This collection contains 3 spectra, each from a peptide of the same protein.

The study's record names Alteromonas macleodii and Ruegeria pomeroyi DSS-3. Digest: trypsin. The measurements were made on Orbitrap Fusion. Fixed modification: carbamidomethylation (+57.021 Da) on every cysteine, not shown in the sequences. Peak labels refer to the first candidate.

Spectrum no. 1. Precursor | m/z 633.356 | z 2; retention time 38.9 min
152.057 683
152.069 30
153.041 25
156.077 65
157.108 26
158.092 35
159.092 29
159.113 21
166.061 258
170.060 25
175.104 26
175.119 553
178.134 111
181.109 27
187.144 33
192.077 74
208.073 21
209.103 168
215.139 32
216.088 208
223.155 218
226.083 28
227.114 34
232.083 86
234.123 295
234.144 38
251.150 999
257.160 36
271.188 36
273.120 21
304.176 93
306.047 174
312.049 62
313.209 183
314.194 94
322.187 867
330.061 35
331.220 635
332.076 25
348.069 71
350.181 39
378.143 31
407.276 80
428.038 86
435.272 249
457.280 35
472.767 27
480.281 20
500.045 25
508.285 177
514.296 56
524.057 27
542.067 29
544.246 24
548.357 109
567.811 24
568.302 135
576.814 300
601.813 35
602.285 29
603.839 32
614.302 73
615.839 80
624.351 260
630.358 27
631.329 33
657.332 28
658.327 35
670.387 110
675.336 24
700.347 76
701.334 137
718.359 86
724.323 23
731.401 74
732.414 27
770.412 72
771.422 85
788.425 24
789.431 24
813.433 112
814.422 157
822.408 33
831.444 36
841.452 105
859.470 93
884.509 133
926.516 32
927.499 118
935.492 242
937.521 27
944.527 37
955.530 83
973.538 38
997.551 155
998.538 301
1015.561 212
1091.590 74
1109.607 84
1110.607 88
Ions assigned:
175.12  y_1 +R
331.22  y_2 +R
631.33  y_5 +GQD
718.36  y_6 +S
831.44  y_7 +L
944.53  y_8 +I
472.77  y_8^2
1015.56  y_9 +A
508.29  y_9^2
576.81  y_10^2 +H
251.15  b_2 +LH
322.19  b_3 +A
435.27  b_4 +I
548.36  b_5 +L
935.49  b_9
1091.59  b_10 +R
157.11  y_1-H2O
158.09  y_1-NH3
313.21  y_2-H2O
314.19  y_2-NH3
614.30  y_5-NH3
700.35  y_6-H2O
701.33  y_6-NH3
813.43  y_7-H2O
814.42  y_7-NH3
926.52  y_8-H2O
927.50  y_8-NH3
997.55  y_9-H2O
998.54  y_9-NH3
567.81  y_10-H2O^2
568.30  y_10-NH3^2
304.18  b_3-H2O
223.16  a_2
407.28  a_4
624.35  prec-H2O^2
181.11  internal HA-CO
209.10  internal HA
273.12  internal SGQ
Best match: LHAILSGQDRR
Certainty: secure, 99%
Other possibilities: none close

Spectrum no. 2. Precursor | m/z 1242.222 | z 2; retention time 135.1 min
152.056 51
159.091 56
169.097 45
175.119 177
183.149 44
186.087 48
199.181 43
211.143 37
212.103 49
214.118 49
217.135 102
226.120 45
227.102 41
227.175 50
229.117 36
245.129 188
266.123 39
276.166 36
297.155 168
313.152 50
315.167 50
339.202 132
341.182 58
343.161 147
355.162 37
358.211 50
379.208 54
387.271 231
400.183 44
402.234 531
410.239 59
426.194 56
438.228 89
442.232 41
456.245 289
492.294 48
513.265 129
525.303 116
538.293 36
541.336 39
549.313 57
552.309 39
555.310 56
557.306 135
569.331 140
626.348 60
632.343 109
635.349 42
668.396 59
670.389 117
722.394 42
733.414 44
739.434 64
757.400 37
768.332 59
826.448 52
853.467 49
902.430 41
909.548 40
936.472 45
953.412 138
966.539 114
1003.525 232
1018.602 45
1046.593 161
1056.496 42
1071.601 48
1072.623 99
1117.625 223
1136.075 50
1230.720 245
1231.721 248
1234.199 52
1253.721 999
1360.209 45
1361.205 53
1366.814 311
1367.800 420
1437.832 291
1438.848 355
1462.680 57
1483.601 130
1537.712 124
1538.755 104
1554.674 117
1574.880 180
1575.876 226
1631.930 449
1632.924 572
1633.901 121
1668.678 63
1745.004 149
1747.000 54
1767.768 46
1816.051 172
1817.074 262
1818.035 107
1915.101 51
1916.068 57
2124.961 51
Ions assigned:
175.12  y_1 +R
387.27  y_3 +VI
1253.72  y_12
1366.81  y_13 +L
1437.83  y_14 +A
1574.88  y_15 +H
1631.93  y_16 +G
1745.00  y_17 +L
1816.05  y_18 +A
1915.10  y_19 +V
227.18  b_2 +LI
456.25  b_4 +ND
569.33  b_5 +L
668.40  b_6 +V
739.43  b_7 +A
909.55  b_9 +LG
1046.59  b_10 +H
1117.63  b_11 +A
1230.72  b_12 +L
438.23  b_4-H2O
552.31  b_5-NH3
199.18  a_2
541.34  a_5
1018.60  a_10
266.12  internal GHA
339.20  internal ALPG
343.16  internal IND
379.21  internal ALGH
442.23  internal NDLV
1231.72  b_12 iso1
1575.88  y_15 iso1
1632.92  y_16 iso1
Best match: LINDLVALGHALPGLTAAQLDVIR
Certainty: secure, 99%
Other possibilities: none close
Probable co-eluting peptide: SPQLVFDDADLDTALPFLVNAGCQNAGQTCSASSR, charge 3, m/z 1242.58; its peaks: b_3 313.15, b_5 525.30, y_7 768.33, b_8 902.43, y_9 953.41, y_14 1483.60, y_16 1668.68, y_20 2124.96

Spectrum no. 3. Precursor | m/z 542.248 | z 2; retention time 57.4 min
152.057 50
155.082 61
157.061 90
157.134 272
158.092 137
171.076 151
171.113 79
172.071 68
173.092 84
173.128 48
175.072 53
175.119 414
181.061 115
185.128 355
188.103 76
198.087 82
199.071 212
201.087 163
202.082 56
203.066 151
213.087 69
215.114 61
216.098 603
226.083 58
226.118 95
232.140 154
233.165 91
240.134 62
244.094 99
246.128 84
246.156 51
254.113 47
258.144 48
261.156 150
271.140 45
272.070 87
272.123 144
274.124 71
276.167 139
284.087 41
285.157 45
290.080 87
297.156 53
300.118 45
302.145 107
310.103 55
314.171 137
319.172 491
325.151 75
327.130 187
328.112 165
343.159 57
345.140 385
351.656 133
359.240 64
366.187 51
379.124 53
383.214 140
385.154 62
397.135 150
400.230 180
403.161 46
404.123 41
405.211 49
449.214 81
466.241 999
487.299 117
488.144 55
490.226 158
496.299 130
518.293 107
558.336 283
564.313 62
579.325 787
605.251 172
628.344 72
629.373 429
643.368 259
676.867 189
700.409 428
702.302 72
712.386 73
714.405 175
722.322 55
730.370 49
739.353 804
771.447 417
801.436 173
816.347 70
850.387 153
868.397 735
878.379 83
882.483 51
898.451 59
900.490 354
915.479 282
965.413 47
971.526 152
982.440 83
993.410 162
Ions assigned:
175.12  y_1 +R
232.14  y_2 +G
319.17  y_3 +S
466.24  y_4 +F
579.33  y_5 +L
739.35  y_6 +C
868.40  y_7 +E
982.44  y_8 +N
216.10  b_2 +TN
345.14  b_3 +E
158.09  y_1-NH3
215.11  y_2-NH3
302.15  y_3-NH3
449.21  y_4-NH3
722.32  y_6-NH3
850.39  y_7-H2O
965.41  y_8-NH3
198.09  b_2-H2O
199.07  b_2-NH3
327.13  b_3-H2O
328.11  b_3-NH3
488.14  b_4-NH3
188.10  a_2
226.08  internal NE-H2O
244.09  internal NE
246.13  internal CL-CO
272.07  internal EC-H2O
274.12  internal CL
290.08  internal EC
404.12  internal NEC
405.21  internal LFSG
Best match: TNECLFSGR
Certainty: secure, 99%
Other possibilities: none close

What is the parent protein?
Glucokinase, putative (SPO0864, Q5LV38, Ruegeria pomeroyi).

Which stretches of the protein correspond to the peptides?
LINDLVALGHALPGLTAAQLDVIR (97-120), TNECLFSGR (181-189), LHAILSGQDRR (194-204).

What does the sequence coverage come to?
In residues: 44 of 307, or 14%.